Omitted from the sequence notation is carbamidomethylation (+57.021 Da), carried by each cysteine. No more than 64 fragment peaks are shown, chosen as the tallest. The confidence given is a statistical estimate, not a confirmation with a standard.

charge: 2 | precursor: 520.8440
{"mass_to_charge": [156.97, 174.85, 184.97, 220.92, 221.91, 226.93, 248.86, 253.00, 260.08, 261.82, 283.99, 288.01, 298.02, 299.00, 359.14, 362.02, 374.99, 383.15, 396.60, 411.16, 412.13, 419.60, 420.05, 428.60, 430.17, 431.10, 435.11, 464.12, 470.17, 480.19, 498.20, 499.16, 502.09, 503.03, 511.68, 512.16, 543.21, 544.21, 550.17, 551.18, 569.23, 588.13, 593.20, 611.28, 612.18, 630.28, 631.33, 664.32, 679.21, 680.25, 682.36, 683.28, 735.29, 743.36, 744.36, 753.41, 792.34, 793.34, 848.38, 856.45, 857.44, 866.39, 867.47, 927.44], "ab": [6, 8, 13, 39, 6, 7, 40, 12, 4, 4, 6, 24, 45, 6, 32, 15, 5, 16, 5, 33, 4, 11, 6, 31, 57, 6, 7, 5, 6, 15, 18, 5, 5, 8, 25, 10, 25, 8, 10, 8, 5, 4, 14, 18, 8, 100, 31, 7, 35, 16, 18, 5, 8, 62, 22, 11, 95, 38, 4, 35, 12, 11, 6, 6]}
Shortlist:
#1 LAILSLAAIR [0.99]
Modified residues: none | Precursor error: -1.8 ppm | Cleavages seen: 9 of 9 | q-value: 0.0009 | Precursor neutral mass: 1039.673 Da
Peak assignments: 174.85 [y1] | 288.01 [y2] | 359.14 [y3] | 430.17 [y4] | 543.21 [y5] | 630.28 [y6] | 743.36 [y7] | 856.45 [y8] | 428.60 [y8²⁺] | 927.44 [y9] | 464.12 [y9²⁺] | 184.97 [b2] | 298.02 [b3] | 411.16 [b4] | 498.20 [b5] | 611.28 [b6] | 682.36 [b7] | 753.41 [b8] | 866.39 [b9] | 480.19 [b5-H2O] | 593.20 [b6-H2O] | 664.32 [b7-H2O] | 735.29 [b8-H2O] | 848.38 [b9-H2O] | 383.15 [a4] | 470.17 [a5] | 511.68 [prec-H2O²⁺] | 431.10 [y4 iso1] | 499.16 [b5 iso1] | 544.21 [y5 iso1] | 612.18 [b6 iso1] | 631.33 [y6 iso1] | 683.28 [b7 iso1] | 744.36 [y7 iso1] | 857.44 [y8 iso1] | 867.47 [b9 iso1]

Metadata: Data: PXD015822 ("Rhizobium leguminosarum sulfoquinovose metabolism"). Taxon: Rhizobium cf. leguminosarum. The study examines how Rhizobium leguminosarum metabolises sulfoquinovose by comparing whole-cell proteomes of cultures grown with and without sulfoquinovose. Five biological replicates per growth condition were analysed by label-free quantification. Sample details: material: whole cell lysate; treatment: sulfoquinovose. The enzyme used for digestion was trypsin. The measurements used LTQ Orbitrap Elite as the mass spectrometer and CID for fragmentation. Fragments were measured at unit resolution, so match them within 0.5 m/z.